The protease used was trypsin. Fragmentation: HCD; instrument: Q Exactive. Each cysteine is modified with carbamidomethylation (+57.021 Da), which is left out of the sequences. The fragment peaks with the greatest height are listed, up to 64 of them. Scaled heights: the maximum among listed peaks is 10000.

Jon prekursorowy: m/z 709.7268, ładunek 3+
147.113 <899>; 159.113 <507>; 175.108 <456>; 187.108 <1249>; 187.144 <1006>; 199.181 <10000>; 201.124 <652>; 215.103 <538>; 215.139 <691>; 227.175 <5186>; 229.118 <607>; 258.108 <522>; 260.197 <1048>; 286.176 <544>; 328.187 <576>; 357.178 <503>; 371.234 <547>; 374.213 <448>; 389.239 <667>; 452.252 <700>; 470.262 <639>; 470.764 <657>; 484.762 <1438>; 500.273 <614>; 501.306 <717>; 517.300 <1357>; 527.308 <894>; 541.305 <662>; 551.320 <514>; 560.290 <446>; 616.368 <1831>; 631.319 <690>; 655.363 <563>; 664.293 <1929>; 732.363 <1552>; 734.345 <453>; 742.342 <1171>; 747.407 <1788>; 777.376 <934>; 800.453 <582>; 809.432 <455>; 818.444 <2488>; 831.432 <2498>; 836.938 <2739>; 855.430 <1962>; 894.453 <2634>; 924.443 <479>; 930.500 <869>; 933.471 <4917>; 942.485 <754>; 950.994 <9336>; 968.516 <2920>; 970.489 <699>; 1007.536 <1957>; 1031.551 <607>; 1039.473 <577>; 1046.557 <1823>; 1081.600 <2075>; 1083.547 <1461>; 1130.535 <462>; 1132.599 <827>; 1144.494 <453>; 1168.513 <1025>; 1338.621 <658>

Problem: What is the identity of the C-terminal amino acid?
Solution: The residue is lysine (K).

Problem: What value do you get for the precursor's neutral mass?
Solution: The expression (m/z − 1.00728) × 3 evaluates to 2126.159 Da.

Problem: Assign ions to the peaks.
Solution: 147.113 is y1 +K, 260.197 is y2 +L, 389.239 is y3 +E, 517.300 is y4 +Q, 616.368 is y5 +V, 747.407 is y6 +M, 818.444 is y7 +A, 933.471 is y8 +D, 1046.557 is y9 +L, 836.938 is y14++, 894.453 is y15++ +D, 950.994 is y16++ +L, 1007.536 is y17++ +L, 227.175 is b2 +LL, 968.516 is b8, 484.762 is b8++, 1081.600 is b9 +L, 541.305 is b9++, 655.363 is b11++ +LD, 500.273 is y4-NH3, 942.485 is y16-NH3++, 551.320 is b5-H2O, 199.181 is a2, 201.124 is internal-LD-CO, 229.118 is internal-LD, 258.108 is internal-QE, 357.178 is internal-DQL, 470.262 is internal-DQLL

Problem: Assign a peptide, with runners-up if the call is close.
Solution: LLLDNRDQLLDAMVQELK [strong, 90%]

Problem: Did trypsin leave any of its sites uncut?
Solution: missed=1; after R6.